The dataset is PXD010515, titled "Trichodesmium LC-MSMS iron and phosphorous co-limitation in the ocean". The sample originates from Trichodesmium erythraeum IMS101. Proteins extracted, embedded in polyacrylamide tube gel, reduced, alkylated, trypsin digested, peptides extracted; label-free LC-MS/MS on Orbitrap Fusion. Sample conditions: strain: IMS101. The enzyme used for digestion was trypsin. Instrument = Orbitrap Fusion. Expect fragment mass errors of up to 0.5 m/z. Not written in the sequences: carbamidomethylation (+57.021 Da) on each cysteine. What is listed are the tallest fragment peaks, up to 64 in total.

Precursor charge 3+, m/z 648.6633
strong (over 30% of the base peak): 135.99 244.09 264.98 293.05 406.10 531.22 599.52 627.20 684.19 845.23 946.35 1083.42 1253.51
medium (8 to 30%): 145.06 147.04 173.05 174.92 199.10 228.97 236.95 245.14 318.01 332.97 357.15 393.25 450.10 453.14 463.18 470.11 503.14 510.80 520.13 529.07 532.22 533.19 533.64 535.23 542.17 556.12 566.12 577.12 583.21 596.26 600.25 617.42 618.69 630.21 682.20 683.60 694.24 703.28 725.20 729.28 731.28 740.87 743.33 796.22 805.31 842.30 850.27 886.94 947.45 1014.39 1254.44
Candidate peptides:
1. ATYELLGLHTYFTTGEK (very high, 99%)
Modifications: none
Monoisotopic mass: 1942.9676 Da
Precursor mass error: +0.2 ppm
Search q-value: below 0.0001
Organism: Trichodesmium erythraeum
Order not shown by the fragments: A1-T2, G7-L8, G15-E16
Labelled peaks:
- imm. Y, 135.99
- a2, 145.06
- y1, 147.04
- b2, 173.05
- b3-H2O, 318.01
- y3, 332.97
- y9-H2O++, 533.19
- y5, 535.23
- y9++, 542.17
- y11++, 627.20
- y6, 682.20
- y12++, 684.19
- y13-H2O++ or b7-NH3, 731.28
- y13++, 740.87
- y14++, 805.31
- y7, 845.23
- y15++, 886.94
- y8, 946.35
- y8 iso1, 947.45
- y9, 1083.42
- y11, 1253.51
- y11 iso1, 1254.44